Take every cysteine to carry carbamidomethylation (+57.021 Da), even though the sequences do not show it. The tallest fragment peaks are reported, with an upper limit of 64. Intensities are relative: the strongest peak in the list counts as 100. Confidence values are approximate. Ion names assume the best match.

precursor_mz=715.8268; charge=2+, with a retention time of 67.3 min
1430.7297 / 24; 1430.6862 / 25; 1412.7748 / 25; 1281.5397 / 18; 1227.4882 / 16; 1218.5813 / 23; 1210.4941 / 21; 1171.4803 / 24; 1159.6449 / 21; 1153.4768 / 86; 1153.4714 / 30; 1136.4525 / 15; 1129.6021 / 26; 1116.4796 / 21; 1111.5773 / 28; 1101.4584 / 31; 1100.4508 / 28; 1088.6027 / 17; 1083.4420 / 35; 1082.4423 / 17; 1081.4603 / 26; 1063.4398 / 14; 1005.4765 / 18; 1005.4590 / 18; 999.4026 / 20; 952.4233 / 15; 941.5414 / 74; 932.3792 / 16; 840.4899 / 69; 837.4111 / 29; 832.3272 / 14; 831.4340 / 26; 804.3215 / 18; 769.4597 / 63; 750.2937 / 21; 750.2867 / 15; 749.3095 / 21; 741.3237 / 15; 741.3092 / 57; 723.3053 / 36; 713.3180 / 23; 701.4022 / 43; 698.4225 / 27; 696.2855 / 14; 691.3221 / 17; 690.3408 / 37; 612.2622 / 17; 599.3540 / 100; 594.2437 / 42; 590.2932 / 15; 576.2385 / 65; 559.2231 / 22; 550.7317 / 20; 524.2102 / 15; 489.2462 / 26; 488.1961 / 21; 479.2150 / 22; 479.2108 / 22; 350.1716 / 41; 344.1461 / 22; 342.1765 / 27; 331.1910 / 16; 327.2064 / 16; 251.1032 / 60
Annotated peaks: 1153.4768 (b11-H2O), 576.2385 (b5-H2O), 251.1032 (b2), 741.3092 (b6), 594.2437 (b5), 350.1716 (b3), 690.3408 (y8), 723.3053 (b6-H2O), 1083.4420 (b10-NH3), 1101.4584 (b10 iso1), 837.4111 (y9), 1100.4508 (b10), 1081.4603 (y11), 1171.4803 (b11), 713.3180 (a6), 479.2150 (b4), 344.1461 (int VED), 1210.4941 (b12-H2O), 999.4026 (b9), 1281.5397 (b13-H2O), 1082.4423 (b10-H2O), 331.1910 (y4), 952.4233 (y10)
Sequence: SYVEDFSNGTAGAL
Confidence: very high
Formula: C62H91N15O24 | Calculated mass: 1429.6361 Da | Intensity explained: 42% | Protein: Capsid and scaffold protein (A0A6M4B771) | Location: 356-369 | Neutral mass: 1429.639 Da | Order not fixed by the main ion series: S1-Y2, S7-G9, G12-L14

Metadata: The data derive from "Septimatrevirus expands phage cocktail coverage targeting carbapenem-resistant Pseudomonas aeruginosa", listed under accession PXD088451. The enzyme used for digestion was trypsin. MS instrument: timsTOF HT.